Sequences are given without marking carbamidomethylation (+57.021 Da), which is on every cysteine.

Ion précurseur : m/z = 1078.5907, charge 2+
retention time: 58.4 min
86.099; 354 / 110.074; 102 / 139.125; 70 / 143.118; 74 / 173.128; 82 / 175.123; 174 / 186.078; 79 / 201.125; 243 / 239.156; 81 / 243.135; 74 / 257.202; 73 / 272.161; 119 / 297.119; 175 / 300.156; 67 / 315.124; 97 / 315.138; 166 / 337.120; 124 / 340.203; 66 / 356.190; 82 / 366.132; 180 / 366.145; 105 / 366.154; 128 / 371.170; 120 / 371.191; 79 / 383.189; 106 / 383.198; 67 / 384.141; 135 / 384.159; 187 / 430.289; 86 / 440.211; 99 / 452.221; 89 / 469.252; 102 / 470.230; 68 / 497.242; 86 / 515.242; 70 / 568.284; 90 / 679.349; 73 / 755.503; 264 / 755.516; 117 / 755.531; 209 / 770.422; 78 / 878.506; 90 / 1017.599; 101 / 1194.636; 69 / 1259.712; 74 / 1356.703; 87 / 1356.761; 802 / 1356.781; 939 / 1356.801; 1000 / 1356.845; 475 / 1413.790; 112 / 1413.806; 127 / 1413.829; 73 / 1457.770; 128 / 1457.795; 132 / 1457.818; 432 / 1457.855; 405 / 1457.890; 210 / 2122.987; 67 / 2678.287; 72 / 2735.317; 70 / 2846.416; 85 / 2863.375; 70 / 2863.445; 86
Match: EGQSIALTPLEFDLLVALAR
Probability correct: 90%
Other possibilities: none in contention
Modified residues: none
Formula: C98H162N24O30
Calculated monoisotopic mass: 2155.1889 Da
Explained intensity: 25%
Bond coverage: 7 of 19
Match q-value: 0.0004
Measured neutral mass: 2155.167 Da
Order not fixed by the main ion series: E1-Q3, S4-I5, A6-L7, L10-E11, F12-D13, L14-R20
Interpreted peaks: {"y7": 755.516, "y9": 1017.599, "y11": 1259.712, "y12": 1356.781, "y13": 1457.818, "b3": 315.124, "b5": 515.242, "b3-H2O": 297.119, "b4-H2O": 384.159, "b5-H2O": 497.242, "imm L/I": 86.099}

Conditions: Source species: Streptomyces globisporus. Mycelium sonicated in ammonium bicarbonate, TCA/acetone precipitation, DTT reduction, iodoacetamide alkylation, trypsin/LysC digestion; microflow C18 LC (90 min gradient) on a TripleTOF 5600, positive ESI, data-dependent acquisition. Conditions of this sample: material: mycelium; setting: rhizosphere isolate of wild medicinal plants; medium: ISP-4 broth; time: 3 days growth; extract: intracellular proteins, tryptic digest. The proteins had been digested by trypsin. Instrument | TripleTOF 5600.